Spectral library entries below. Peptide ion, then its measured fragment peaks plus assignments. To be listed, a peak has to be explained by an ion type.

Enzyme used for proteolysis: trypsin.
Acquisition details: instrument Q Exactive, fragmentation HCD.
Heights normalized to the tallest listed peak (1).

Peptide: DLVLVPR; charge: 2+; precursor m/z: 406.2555
70.0657 <0.09> = imm. P
72.0814 <0.43> = imm. V
86.0969 <0.37> = imm. L/I
88.0397 <0.04> = a1
175.1189 <0.10> = y1
185.1649 <0.11> = LV-CO internal
201.1233 <1.00> = a2
213.1595 <0.10> = LV internal
229.1182 <0.46> = b2
255.1449 <0.19> = y2-NH3
272.1714 <0.16> = y2
328.1866 <0.06> = b3
371.2398 <0.18> = y3
484.3239 <0.52> = y4
583.3922 <0.35> = y5
P(correct): 0.98

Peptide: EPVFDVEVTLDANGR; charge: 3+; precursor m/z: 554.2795
120.0810 <0.22> = imm. F
158.0923 <0.06> = y1-NH3
169.1335 <0.06> = PV-CO internal
173.1284 <0.05> = VT-CO internal
175.1189 <0.12> = y1
183.1128 <0.07> = VT-H2O internal
187.1077 <0.06> = DV-CO internal
187.1441 <0.25> = TL-CO internal
197.1287 <0.08> = PV internal
201.1234 <0.12> = VT internal
209.0920 <0.15> = b2-H2O
215.1026 <0.05> = DV internal
215.1392 <0.12> = TL internal
229.1179 <0.10> = VE internal
232.1403 <0.05> = y2
263.1021 <0.08> = FD internal
329.1571 <0.05> = y3-NH3
346.1831 <0.11> = y3
362.1709 <0.17> = VFD internal
417.2204 <0.69> = y4
455.2301 <0.08> = b4-H2O
459.2243 <0.12> = PVFD internal
491.2113 <0.07> = FDVE internal
515.2202 <0.06> = y5-NH3
532.2475 <1.00> = y5
570.2560 <0.31> = b5-H2O
645.3315 <0.46> = y6
669.3227 <0.10> = b6-H2O
687.3364 <0.12> = b6
746.3781 <0.41> = y7
816.3732 <0.13> = b7
845.4462 <0.06> = y8
974.4880 <0.05> = y9
P(correct): 0.99

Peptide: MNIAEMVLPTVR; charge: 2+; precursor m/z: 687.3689
102.0552 <0.11> = imm. E
104.0531 <0.40> = imm. M
175.1187 <0.26> = y1
185.1282 <0.07> = IA internal
200.1390 <0.08> = NI-CO internal
201.1231 <0.20> = TV internal
218.0954 <0.07> = a2
228.1339 <0.08> = NI internal
229.0637 <0.10> = b2-NH3
246.0903 <1.00> = b2
299.1706 <0.06> = NIA internal
359.1741 <0.23> = b3
455.2602 <0.08> = y4-NH3
472.2870 <0.32> = y4
585.3709 <0.25> = y5
684.4387 <0.23> = y6
815.4792 <0.32> = y7
944.5218 <0.34> = y8
1015.5589 <0.44> = y9
1128.6433 <0.10> = y10
P(correct): 0.99